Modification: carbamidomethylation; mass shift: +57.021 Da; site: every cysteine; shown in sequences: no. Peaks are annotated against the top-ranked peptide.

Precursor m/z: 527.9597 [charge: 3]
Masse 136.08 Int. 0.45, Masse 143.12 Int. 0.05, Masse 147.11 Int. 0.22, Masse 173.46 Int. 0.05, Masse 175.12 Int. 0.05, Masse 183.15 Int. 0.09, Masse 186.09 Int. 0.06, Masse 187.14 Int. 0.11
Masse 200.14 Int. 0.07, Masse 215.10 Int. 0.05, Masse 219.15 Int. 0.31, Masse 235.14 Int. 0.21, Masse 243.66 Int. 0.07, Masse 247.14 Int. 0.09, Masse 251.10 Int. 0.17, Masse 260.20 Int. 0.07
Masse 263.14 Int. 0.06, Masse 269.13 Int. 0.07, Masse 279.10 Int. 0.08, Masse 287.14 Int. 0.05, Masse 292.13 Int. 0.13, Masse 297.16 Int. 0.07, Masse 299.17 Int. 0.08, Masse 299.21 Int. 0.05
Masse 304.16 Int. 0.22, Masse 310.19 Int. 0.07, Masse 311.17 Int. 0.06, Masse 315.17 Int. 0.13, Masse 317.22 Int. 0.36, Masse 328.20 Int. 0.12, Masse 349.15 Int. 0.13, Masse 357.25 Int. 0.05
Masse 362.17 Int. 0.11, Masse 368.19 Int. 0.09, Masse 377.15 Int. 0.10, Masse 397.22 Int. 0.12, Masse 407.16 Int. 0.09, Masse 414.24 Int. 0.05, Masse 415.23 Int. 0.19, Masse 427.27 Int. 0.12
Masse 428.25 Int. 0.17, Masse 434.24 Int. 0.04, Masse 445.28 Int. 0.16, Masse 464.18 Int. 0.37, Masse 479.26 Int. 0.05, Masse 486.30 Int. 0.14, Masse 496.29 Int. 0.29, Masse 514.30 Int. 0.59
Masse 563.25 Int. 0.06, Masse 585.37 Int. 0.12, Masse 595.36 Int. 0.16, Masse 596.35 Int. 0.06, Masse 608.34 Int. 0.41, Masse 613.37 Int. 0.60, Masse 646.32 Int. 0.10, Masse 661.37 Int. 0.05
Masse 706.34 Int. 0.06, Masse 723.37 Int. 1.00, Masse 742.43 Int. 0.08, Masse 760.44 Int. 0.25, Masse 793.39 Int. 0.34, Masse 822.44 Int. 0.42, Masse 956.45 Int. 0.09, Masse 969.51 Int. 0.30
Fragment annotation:
y(1) +K: 147.11
y(2) +I: 260.20
y(3) +G: 317.22
y(4) +Q: 445.28
y(5) +Y: 608.34
y(6) +D: 723.37
y(7) +V: 822.44
y(8) +F: 969.51
b(2) +KA: 200.14
b(3) +Q: 328.20
b(4) +S: 415.23
b(5) +V: 514.30
b(6) +V: 613.37
b(7) +F: 760.44
y(3)-H2O: 299.21
y(4)-H2O: 427.27
y(4)-NH3: 428.25
y(6)-NH3: 706.34
b(3)-H2O: 310.19
b(3)-NH3: 311.17
b(4)-H2O: 397.22
b(5)-H2O: 496.29
b(6)-H2O: 595.36
b(7)-H2O: 742.43
a(5): 486.30
a(6): 585.37
QG internal: 186.09
VD internal: 215.10
VF-CO internal: 219.15
VF internal: 247.14
DY-CO internal: 251.10
AQS-H2O internal: 269.13
DY internal: 279.10
AQS internal: 287.14
YQ internal: 292.13
QSV-H2O internal: 297.16
QGI internal: 299.17
QSV internal: 315.17
YQG internal: 349.15
FVD internal: 362.17
DYQ internal: 407.16
QSVV internal: 414.24
DYQG internal: 464.18
Imm-Y: 136.08
Rank 1: KAQSVVFVDYQGIK, probability 0.99
Formula: C73H116N18O21
Theoretical neutral mass: 1580.8562 Da
Precursor mass error: +0.6 ppm
Explained intensity: 82%
Bonds covered: 12 of 13
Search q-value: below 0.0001
Source protein: Large ribosomal subunit protein uL10 (rplJ, Q8RHI4)
Taxon: Fusobacterium nucleatum
Order taken from the database: K1-A2

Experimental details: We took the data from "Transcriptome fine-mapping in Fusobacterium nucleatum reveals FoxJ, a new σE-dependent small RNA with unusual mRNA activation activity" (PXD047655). organism=Fusobacterium nucleatum subsp. nucleatum ATCC 23726. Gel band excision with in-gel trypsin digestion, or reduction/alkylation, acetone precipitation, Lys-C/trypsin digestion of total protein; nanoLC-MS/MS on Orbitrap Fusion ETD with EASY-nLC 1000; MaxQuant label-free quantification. Protein digestion was performed with trypsin. Spectra were acquired by HCD fragmentation; the instrument was Orbitrap Fusion.